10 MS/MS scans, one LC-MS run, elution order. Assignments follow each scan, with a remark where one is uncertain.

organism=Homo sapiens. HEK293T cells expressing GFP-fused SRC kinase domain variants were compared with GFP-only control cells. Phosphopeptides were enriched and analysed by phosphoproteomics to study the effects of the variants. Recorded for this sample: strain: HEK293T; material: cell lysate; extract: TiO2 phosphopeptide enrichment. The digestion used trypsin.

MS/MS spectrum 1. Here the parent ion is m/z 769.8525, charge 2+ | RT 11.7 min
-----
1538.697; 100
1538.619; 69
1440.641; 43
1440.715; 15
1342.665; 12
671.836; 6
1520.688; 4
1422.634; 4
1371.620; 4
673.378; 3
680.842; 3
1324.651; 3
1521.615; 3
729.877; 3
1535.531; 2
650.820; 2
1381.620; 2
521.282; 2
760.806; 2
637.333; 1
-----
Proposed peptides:
1) VGSAAPSRS[+79.9663]PSETGR: outside chance
2) VGSAAPS[+79.9663]RSPSETGR: outside chance
3) VGSAAPSRSPS[+79.9663]ETGR: outside chance
These differ only in where the modification sits.
Fragment ions (top candidate): 1538.697 = precursor

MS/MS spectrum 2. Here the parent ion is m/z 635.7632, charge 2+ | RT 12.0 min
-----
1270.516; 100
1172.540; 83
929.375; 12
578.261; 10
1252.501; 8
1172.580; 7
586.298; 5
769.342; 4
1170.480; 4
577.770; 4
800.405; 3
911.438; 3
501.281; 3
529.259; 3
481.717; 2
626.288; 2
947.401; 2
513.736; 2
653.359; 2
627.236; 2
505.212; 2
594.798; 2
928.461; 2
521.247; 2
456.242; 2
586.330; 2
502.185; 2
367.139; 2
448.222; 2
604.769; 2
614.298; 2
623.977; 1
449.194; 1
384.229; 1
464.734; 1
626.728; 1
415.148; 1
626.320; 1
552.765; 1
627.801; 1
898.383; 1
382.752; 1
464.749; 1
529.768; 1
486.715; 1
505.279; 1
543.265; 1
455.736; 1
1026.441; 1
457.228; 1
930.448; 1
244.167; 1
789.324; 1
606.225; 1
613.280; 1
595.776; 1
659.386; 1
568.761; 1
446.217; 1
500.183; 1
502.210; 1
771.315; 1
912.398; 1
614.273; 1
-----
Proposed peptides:
1) DEQEMRAS[+79.9663]PK: probable
Modified residues: phosphorylation on S8
Calculated monoisotopic mass: 1269.5061 Da
Fragment ions: 244.167 = y2; 384.229 = y4-H3PO4; 464.734 = y8-H3PO4(2+); 502.185 = b4; 505.212 = y8-NH3(2+); 529.259 = y9-H3PO4(2+); 627.236 = precursor-NH3(2+); 769.342 = y6; 771.315 = b6-H2O; 789.324 = b6; 800.405 = y7-H3PO4; 898.383 = y7; 928.461 = y8-H3PO4; 929.375 = b8-H3PO4; 1026.441 = y8; 1270.516 = precursor

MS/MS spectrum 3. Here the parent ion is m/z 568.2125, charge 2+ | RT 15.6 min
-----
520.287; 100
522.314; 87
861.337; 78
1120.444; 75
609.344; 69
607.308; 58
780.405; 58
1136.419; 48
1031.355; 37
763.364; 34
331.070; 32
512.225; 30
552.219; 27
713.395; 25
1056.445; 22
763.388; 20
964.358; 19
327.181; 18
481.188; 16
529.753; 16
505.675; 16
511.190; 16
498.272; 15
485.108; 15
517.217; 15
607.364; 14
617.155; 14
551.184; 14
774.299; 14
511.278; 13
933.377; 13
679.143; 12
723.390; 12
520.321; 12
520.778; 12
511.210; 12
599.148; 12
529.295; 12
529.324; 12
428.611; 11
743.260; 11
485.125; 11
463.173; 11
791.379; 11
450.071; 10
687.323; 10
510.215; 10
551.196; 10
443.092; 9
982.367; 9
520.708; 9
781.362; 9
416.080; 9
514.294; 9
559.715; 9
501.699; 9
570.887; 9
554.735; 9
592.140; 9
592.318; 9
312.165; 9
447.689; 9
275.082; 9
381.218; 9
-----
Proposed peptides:
1) NC[+57.0215]SS[+79.9663]PEFSK: probable
2) NC[+57.0215]S[+79.9663]SPEFSK: outside chance
These differ only in where the modification sits.
Modified residues: carbamidomethylation on C2 and phosphorylation on S4
Calculated monoisotopic mass: 1134.4053 Da
Fragment ions (top candidate): 275.082 = b2; 381.218 = y3; 511.190 = y8(2+); 607.308 = y5; 763.364 = y7-H3PO4; 774.299 = y6; 861.337 = y7

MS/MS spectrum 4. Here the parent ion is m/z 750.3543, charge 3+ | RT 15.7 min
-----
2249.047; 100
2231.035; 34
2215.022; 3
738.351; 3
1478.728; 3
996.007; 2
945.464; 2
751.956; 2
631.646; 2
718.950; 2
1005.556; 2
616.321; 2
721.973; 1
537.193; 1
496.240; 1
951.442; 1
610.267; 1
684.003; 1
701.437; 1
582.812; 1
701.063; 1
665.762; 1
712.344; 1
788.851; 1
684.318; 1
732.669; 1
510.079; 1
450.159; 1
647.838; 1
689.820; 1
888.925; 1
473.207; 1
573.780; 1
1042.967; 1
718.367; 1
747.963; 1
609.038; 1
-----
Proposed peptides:
1) EETNGPSNQKPVKS[+79.9663]PDNSIK: uncertain
2) EETNGPS[+79.9663]NQKPVKSPDNSIK: outside chance
3) EETNGPSNQKPVKSPDNS[+79.9663]IK: outside chance
These differ only in where the modification sits.
Fragment ions (top candidate): 573.780 = y10-H2O(2+); 788.851 = b14(2+); 945.464 = y17(2+); 1042.967 = b19-H2O(2+); 1478.728 = b14-H3PO4; 2249.047 = precursor

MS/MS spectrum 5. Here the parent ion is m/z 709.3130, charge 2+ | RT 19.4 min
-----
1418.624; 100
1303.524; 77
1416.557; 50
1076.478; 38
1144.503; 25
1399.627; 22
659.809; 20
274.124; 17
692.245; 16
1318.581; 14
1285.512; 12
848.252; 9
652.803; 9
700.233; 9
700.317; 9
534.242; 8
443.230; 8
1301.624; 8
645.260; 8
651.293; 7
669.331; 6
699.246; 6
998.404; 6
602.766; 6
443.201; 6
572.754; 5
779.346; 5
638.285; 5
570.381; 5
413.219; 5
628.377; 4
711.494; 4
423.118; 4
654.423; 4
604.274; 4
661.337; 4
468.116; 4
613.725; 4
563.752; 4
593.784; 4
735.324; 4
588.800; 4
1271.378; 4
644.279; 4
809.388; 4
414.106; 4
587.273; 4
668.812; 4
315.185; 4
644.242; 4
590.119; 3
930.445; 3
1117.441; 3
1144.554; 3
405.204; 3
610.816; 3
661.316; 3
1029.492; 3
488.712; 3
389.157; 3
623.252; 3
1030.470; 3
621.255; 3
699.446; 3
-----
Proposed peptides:
1) LC[+57.0215]DSY[+79.9663]EIRPGK: favoured
2) LC[+57.0215]DS[+79.9663]YEIRPGK: outside chance
These differ only in where the modification sits.
Fragment ions (top candidate): 274.124 = b2; 389.157 = b3; 563.752 = y9-H2O(2+); 570.381 = y5; 572.754 = y9(2+); 700.317 = precursor-H2O(2+); 848.252 = b6; 1029.492 = y8; 1117.441 = b8; 1144.503 = y9

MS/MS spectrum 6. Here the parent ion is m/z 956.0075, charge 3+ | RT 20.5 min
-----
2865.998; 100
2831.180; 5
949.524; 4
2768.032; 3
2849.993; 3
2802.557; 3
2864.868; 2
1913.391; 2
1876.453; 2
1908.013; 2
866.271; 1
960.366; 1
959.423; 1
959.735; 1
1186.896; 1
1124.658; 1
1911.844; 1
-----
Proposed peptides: unassigned

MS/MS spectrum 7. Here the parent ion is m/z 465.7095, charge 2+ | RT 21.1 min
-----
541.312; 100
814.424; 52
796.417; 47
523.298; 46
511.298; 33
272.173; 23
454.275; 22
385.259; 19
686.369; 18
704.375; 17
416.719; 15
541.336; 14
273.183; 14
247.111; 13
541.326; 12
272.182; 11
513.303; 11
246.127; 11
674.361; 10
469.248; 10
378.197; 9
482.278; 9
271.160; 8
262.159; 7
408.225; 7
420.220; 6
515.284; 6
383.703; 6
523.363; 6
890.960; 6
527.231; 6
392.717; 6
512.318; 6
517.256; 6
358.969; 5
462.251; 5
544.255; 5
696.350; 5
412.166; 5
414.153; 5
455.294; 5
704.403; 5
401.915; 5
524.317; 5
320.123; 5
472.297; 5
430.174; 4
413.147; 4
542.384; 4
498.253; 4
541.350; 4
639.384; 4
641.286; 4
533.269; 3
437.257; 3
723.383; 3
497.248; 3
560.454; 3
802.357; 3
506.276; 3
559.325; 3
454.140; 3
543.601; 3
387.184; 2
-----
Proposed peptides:
1) QYSS[+79.9663]LPR: uncertain
2) QYS[+79.9663]SLPR: uncertain
These differ only in where the modification sits.
Fragment ions (top candidate): 271.160 = y5-H3PO4(2+); 272.173 = y2; 385.259 = y3; 416.719 = precursor-H3PO4(2+); 454.275 = y4-H3PO4; 541.312 = y5-H3PO4; 704.375 = y6-H3PO4; 802.357 = y6

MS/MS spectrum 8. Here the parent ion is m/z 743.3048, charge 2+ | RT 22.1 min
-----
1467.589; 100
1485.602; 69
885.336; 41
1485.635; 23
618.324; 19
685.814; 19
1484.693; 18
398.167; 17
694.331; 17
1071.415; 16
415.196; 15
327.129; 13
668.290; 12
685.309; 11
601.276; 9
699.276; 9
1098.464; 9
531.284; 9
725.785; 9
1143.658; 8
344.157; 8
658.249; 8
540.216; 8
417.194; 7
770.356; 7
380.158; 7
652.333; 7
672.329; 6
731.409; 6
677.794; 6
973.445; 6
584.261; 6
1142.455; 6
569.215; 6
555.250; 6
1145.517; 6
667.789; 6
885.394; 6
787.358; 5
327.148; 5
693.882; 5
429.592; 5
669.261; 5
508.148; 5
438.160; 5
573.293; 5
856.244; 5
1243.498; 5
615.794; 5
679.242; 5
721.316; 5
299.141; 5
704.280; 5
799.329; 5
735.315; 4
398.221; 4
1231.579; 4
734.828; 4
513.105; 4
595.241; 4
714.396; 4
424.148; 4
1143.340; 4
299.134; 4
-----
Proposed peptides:
1) QNTAWDTETS[+79.9663]PR: favoured
2) QNTAWDTET[+79.9663]SPR: outside chance
These differ only in where the modification sits.
Fragment ions (top candidate): 327.129 = b3-NH3; 344.157 = b3; 398.167 = b4-NH3; 415.196 = b4; 540.216 = y4; 601.276 = b5; 669.261 = y5; 672.329 = y6-H3PO4; 699.276 = b6-NH3; 787.358 = y7-H3PO4; 799.329 = b7-H2O; 885.336 = y7; 973.445 = y8-H3PO4; 1071.415 = y8; 1142.455 = y9; 1145.517 = y10-H3PO4; 1243.498 = y10; 1485.602 = precursor

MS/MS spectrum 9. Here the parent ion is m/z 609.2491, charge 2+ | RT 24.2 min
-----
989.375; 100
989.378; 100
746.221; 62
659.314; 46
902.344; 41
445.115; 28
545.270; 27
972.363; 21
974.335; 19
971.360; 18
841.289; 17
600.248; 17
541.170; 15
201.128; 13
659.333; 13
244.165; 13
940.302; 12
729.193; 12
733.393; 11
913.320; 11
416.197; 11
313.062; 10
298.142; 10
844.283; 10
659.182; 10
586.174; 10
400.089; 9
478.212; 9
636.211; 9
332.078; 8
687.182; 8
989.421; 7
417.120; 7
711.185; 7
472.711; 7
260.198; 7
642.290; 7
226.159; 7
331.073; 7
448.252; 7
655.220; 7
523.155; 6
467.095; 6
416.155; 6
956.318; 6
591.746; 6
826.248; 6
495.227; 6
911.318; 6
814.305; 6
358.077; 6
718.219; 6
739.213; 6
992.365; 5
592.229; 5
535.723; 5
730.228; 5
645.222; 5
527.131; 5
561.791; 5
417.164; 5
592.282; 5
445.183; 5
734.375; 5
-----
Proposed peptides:
1) EVSY[+79.9663]NWDPK: secure
Modified residues: phosphorylation on Y4
Calculated monoisotopic mass: 1216.4802 Da
Fragment ions: 244.165 = y2; 298.142 = b3-H2O; 358.077 = int Y[+79.9663]N; 416.155 = int NWD; 445.115 = int SY[+79.9663]N; 535.723 = y8-H2O(2+); 541.170 = b4-H2O; 545.270 = y4; 642.290 = y5-NH3; 659.182 = int Y[+79.9663]NWD; 659.314 = y5; 841.289 = b6-H2O; 902.344 = y6; 956.318 = b7-H2O; 971.360 = y7-H2O; 972.363 = y7-H2O isotope; 974.335 = b7; 989.375 = y7

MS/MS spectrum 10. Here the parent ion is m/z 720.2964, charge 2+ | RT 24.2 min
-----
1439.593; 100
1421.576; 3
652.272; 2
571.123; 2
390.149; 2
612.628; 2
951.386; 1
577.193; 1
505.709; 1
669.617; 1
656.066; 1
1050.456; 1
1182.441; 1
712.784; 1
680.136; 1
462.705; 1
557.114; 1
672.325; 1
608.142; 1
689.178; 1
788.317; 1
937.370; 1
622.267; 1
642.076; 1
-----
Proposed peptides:
1) KESY[+79.9663]SIYVY[+79.9663]K: favoured
Fragment ions: 390.149 = y2; 652.272 = y4; 788.317 = b6; 951.386 = b7; 1050.456 = b8; 1182.441 = y8; 1439.593 = precursor